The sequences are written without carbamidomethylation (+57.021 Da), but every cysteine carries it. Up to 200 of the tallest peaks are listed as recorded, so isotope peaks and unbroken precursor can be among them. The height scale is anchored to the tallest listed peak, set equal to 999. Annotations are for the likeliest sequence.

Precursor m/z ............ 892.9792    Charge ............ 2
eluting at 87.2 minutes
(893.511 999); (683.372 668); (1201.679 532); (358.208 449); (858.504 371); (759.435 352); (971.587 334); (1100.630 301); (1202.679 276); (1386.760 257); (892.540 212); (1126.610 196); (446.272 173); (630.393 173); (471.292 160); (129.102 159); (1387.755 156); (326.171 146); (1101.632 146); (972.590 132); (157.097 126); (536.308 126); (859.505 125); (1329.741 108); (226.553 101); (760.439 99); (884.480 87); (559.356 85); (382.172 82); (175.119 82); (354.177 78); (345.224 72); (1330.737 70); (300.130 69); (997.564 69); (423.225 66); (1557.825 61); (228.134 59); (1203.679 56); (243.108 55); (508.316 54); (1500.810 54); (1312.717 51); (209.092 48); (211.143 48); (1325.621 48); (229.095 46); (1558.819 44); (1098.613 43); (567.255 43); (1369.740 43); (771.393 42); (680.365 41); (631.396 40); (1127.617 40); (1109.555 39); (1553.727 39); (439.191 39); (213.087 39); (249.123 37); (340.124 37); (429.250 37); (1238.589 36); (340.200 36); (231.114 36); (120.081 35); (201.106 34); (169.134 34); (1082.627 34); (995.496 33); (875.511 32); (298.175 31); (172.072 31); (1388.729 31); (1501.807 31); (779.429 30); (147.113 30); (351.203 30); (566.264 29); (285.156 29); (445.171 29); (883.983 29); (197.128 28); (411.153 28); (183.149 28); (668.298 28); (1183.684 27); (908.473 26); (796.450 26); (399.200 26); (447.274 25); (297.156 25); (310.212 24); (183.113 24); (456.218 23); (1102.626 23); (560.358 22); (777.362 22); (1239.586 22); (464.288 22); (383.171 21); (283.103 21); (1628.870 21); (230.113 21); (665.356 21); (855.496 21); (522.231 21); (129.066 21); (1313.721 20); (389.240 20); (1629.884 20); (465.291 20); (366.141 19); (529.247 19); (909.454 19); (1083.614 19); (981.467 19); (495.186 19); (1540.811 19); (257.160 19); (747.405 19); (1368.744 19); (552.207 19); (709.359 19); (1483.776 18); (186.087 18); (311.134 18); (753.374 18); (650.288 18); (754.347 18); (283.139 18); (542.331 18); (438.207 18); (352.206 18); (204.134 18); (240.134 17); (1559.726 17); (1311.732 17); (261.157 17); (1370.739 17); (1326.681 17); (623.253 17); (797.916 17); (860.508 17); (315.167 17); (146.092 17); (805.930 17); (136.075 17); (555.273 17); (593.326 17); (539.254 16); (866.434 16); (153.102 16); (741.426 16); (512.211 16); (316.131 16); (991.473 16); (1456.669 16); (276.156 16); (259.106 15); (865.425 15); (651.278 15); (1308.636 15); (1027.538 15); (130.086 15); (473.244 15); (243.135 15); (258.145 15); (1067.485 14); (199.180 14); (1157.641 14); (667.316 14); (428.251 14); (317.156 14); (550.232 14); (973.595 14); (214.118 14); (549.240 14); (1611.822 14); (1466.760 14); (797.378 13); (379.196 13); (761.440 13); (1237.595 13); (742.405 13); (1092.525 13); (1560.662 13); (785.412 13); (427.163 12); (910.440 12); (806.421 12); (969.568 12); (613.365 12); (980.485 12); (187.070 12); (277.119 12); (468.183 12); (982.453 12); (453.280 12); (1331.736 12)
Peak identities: y1 175.119, y3 345.224, y4 446.272, y5 559.356, y6 630.393, y7 759.435, y8 858.504, y9 971.587, y10 1100.630, y11 1201.679, y12 1329.741, y13 1386.760, y14 1500.810, y15 1557.825, y16 1628.870, b2 157.097, b3 228.134, b4 285.156, b5 399.200, b6 456.218, y4-NH3 429.250, y5-NH3 542.331, y6-NH3 613.365, y7-H2O 741.426, y7-NH3 742.405, y10-H2O 1082.627, y10-NH3 1083.614, y12-H2O 1311.732, y12-NH3 1312.717, y13-H2O 1368.744, y13-NH3 1369.740, y14-NH3 1483.776, y15-NH3 1540.811, y16-NH3 1611.822, y16-H2O++ 805.930, y16-NH3++ 806.421, b5-NH3 382.172, b6-H2O 438.207, b6-NH3 439.191, b7-H2O 566.264, b7-NH3 567.255, b8-H2O 667.316, b8-NH3 668.298, a2 129.102, a4 257.160, int(AG) 129.066, int(GN) 172.072, int(GQ) 186.087, int(GNG) 229.095, int(QT) 230.113, int(AGN) 243.108, int(EL) 243.135, int(NGQ) 300.130, b5-NH3 isotope 383.171, y4 isotope 447.274, y5 isotope 560.358, y6 isotope 631.396, y7 isotope 760.439, y7 2nd isotope 761.440, y8 isotope 859.505, y8 2nd isotope 860.508, y9 isotope 972.590, y9 2nd isotope 973.595, y10 isotope 1101.632, y10 2nd isotope 1102.626, y11 isotope 1202.679, y11 2nd isotope 1203.679, y12-NH3 isotope 1313.721, y12 isotope 1330.737, y12 2nd isotope 1331.736, y13-NH3 isotope 1370.739, y13 isotope 1387.755, y14 isotope 1501.807, y15 isotope 1558.819, y16 isotope 1629.884
Interpretation: GVAGNGQTELVEAITGLR
P(correct): 99%
Modified residues: none | Formula: C75H129N23O27 | Error: +0.6 ppm | Matched intensity: 49% | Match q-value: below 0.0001 | Protein: ATPase component of uncharacterized ABC-type transporter (Ferpe_0005, H9U9H5) | Organism: Fervidobacterium pennivorans

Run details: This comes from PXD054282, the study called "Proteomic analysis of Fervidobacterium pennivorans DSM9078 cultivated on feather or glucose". The specimen is from Fervidobacterium pennivorans DSM 9078. Proteolysis was carried out with trypsin. For these measurements the instrument was Orbitrap Exploris 480.